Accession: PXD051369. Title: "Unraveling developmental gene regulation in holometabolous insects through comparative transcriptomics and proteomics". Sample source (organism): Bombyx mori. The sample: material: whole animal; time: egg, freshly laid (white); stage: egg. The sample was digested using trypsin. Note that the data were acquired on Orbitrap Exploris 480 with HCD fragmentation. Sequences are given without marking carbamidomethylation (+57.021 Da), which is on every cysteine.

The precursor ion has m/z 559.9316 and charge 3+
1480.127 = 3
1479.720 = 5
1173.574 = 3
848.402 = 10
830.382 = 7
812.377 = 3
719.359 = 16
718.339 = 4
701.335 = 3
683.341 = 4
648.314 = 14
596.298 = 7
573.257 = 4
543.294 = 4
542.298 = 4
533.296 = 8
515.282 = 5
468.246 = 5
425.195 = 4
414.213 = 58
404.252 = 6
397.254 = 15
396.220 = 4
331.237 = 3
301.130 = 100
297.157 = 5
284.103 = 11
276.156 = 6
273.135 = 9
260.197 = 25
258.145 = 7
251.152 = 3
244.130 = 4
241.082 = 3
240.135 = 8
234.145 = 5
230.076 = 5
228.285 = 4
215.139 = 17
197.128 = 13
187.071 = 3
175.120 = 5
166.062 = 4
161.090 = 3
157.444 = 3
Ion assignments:
276.16: y2 +EK
404.25: y3 +K
533.30: y4 +E
648.31: y5 +N[Deamidated]
719.36: y6 +A
848.40: y7 +E
718.34: y12^2
701.34: b6
830.38: b7 +E
573.26: b10^2 +EAN[Deamidated]
258.15: y2-18
515.28: y4-18
468.25: b4-18
596.30: b5-18
683.34: b6-18
812.38: b7-18
215.14: a2
Candidate sequences:
* EIKDQSEEAN[Deamidated]EKEK	0.99
Chemical formula: C68H112N18O31
Precursor mass error: -0.7 ppm
Explained intensity: 28%
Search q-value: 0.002
Order taken from the database: E1-I2, K3-S6, E13-K14